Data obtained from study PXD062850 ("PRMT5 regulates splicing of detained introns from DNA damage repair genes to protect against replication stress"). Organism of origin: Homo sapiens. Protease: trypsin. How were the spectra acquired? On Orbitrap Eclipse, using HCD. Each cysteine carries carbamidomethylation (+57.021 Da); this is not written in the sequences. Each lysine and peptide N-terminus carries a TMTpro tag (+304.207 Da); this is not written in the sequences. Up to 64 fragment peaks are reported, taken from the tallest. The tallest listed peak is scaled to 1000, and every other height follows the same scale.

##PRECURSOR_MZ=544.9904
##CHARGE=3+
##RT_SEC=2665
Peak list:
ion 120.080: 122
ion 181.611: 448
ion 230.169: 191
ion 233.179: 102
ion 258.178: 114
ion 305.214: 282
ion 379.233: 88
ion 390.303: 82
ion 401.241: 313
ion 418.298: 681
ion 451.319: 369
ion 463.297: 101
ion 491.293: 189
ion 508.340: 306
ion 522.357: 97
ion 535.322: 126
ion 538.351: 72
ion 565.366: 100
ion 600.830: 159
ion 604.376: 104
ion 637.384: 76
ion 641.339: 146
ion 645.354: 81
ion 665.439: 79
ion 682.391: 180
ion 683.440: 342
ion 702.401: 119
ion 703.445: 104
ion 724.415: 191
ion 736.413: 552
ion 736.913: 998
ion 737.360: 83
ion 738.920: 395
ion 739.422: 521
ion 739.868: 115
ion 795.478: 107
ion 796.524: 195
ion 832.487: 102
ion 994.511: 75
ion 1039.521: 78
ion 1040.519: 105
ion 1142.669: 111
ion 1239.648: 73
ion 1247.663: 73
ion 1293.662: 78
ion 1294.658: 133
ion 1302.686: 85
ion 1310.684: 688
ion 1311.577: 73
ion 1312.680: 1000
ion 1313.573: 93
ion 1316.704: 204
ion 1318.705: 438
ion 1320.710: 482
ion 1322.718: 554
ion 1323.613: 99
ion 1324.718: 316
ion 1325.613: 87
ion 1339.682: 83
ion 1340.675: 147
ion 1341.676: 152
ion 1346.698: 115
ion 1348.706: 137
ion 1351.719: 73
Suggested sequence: unidentified
Neutral mass: 1631.949 Da